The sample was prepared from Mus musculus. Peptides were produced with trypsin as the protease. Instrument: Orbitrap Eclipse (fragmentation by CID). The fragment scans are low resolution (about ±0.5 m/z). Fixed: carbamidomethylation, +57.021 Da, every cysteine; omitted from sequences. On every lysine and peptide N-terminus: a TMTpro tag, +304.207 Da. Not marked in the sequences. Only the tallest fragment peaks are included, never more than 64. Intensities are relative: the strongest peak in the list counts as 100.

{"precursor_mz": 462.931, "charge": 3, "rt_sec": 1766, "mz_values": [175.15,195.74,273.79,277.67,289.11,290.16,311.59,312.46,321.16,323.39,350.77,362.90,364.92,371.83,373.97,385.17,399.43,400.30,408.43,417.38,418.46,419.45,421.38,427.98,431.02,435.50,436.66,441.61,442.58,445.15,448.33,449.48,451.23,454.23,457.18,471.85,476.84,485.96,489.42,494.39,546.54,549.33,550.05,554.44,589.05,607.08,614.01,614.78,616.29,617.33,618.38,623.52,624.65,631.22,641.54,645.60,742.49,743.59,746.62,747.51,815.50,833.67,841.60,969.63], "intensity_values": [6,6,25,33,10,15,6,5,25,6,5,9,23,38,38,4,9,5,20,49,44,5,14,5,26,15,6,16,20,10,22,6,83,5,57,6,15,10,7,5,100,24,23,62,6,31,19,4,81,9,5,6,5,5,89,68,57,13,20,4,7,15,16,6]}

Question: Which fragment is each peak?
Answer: 175.15 y1, 554.44 y4, 277.67 y4++, 641.54 y5, 321.16 y5++, 969.63 y8, 746.62 b4, 373.97 b4++, 833.67 b5, 417.38 b5++, 607.08 b8++, 623.52 y5-H2O, 364.92 b4-H2O++, 815.50 b5-H2O, 408.43 b5-H2O++ or y3-NH3, 747.51 b4 isotope

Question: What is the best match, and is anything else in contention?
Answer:
- LGRDSEIHR 95%

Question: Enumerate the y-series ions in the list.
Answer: y1, y4, y5 and y8.